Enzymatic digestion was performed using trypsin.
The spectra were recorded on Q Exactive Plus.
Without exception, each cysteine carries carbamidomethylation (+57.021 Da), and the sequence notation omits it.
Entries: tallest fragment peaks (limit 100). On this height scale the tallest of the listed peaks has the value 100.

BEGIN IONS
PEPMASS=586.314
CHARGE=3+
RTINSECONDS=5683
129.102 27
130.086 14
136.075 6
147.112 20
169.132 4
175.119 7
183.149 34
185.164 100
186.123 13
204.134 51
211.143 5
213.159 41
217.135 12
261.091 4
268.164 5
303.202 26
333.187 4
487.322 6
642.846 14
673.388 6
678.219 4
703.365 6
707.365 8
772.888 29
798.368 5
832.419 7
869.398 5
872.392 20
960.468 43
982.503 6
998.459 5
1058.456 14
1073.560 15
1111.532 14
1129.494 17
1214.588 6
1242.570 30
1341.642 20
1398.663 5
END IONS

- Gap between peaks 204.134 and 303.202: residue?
  The peaks are 99.068 apart, matching valine (V) with residue mass 99.068.

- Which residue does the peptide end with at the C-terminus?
  Lysine, K.

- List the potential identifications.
  * VLMEGVRPSN[+0.9840]ADALVGK, probability 0.90

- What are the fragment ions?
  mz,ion
129.10,y1-18
130.09,y1-17
147.11,y1
185.16,a2
186.12,y2-18
204.13,y2
213.16,b2
261.09,int. ME
303.20,y3
487.32,y5
642.85,y13^2
673.39,y7
707.37,y14^2
772.89,y15^2
1341.64,b13

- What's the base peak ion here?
  The peak at m/z 185.164 belongs to a2, i.e. the first 2 residues (VL), charge 1+, minus CO.

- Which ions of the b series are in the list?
  b2 and b13.

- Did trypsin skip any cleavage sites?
  Zero.

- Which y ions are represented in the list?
  y1, y2, y3, y5, y7, y13, y14 and y15.